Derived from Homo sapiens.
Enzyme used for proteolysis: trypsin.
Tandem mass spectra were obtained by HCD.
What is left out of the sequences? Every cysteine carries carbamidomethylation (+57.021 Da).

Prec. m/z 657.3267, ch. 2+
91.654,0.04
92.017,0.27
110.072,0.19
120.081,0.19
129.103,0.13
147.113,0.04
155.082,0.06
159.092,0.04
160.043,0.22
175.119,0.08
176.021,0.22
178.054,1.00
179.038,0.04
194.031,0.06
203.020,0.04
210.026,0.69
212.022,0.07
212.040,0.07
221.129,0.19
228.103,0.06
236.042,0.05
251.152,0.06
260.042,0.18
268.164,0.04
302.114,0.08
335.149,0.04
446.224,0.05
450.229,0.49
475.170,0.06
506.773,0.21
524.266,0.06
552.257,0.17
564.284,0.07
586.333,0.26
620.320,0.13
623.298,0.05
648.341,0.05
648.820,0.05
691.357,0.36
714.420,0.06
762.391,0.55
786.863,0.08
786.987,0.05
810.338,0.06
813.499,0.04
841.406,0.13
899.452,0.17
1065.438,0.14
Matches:
1) WDLHAASVVCR [confident]
Chemical formula: C57H88N18O16S
Precursor mass error: +3.2 ppm
Cleavages seen: 8 of 10
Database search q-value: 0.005
Source protein: Lysyl oxidase homolog 3 (LOXL3, P58215)
Taxon: Homo sapiens
Order not fixed by the main ion series: S7-V9
Marked peaks: y7 = 762.391 | y8++ = 450.229 | y6 = 691.357 | y9++ = 506.773 | Imm-H = 110.072 | y8 = 899.452 | b4 = 552.257 | y5 = 620.320 | y1 = 175.119 | b2 = 302.114 | y10++ = 564.284 | b5 = 623.298 | Imm-W = 159.092 | y2 = 335.149